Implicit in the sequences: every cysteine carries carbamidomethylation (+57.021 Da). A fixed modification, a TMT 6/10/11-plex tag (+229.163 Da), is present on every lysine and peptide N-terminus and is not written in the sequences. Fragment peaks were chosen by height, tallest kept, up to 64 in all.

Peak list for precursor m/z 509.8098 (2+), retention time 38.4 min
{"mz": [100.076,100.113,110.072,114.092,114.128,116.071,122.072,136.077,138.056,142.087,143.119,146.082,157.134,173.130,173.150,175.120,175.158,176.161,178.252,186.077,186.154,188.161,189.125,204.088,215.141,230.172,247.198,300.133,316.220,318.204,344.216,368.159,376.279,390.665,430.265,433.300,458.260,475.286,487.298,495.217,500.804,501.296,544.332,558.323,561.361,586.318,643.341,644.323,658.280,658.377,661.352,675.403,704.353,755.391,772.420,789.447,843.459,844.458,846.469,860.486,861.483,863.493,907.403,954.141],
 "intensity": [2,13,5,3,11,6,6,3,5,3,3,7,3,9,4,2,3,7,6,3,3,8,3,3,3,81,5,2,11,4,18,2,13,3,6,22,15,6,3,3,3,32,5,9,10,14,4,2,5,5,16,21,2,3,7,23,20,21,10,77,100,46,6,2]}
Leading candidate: GGNGAGK
Reliability: 85%
PTMs: only the fixed ones
Calculated monoisotopic mass: 1017.5973 Da
Mass error: +7.6 ppm
Bond coverage: 4 of 6
Observed mass: 1017.605 Da
Explained peaks:
| m/z | ion |
|---|---|
| 376.279 | y1 |
| 433.300 | y2 |
| 561.361 | y4 |
| 675.403 | y5 |
| 344.216 | b2 |
| 458.260 | b3 |
| 586.318 | b5 |
| 643.341 | b6 |
| 544.332 | y4-NH3 |
| 658.377 | y5-NH3 |
| 316.220 | a2 |
| 430.265 | a3 |
| 558.323 | a5 |
| 500.804 | parent-H2O++ |
| 501.296 | parent-NH3++ |
| 300.133 | internal GNGA |
| 230.172 | whole tag |

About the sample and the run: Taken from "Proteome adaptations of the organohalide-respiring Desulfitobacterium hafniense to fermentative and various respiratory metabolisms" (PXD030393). The analysed material came from Desulfitobacterium hafniense DCB-2. The enzyme used for digestion was trypsin. How were the spectra acquired? On Orbitrap Fusion Lumos, using HCD.